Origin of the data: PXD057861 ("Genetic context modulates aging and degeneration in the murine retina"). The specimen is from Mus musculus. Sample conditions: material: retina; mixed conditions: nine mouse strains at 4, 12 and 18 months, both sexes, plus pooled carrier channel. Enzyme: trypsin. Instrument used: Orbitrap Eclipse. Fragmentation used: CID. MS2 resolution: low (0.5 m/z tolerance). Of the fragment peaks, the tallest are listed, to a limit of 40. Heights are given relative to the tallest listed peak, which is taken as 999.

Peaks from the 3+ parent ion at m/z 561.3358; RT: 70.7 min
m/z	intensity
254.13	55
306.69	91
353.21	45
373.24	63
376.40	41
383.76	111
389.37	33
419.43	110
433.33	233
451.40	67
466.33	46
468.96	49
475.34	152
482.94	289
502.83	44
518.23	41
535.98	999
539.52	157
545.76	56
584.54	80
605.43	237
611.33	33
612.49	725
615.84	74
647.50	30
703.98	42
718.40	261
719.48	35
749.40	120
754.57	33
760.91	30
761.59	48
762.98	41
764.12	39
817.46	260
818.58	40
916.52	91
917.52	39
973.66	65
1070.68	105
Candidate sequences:
1) (tmtpro)-AVHPGVVLSEITR [confident]
Molecular formula: C69[13C]7H129N19[15N]2O21
Precursor mass error: +0.5 ppm
Share of listed intensity explained: 82%
Bond coverage: 12 of 12
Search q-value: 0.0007
Source protein: Retinol dehydrogenase 12 (Rdh12, Q8BYK4)
Residues: 227-239
Species: Mus musculus
Precursor neutral mass: 1680.986 Da
Specificity: one end was not made by the enzyme
Order taken from the database: none
Annotated peaks: b3 2+ at 306.69; b1 at 376.40; b5 2+ at 383.76; y3 at 389.37; b6 2+ at 433.33; b2 at 475.34; b7 2+ at 482.94; y4 at 518.23; y10 2+ at 535.98; b8 2+ at 539.52; a3 at 584.54; y5 at 605.43; b3 at 612.49; b10 2+ at 647.50; b11 2+ at 703.98; y6 at 718.40; y6 isotope at 719.48; b12 2+ at 754.57; y7 at 817.46; y7 isotope at 818.58; y8 at 916.52; y8 isotope at 917.52; y9 at 973.66; y10 at 1070.68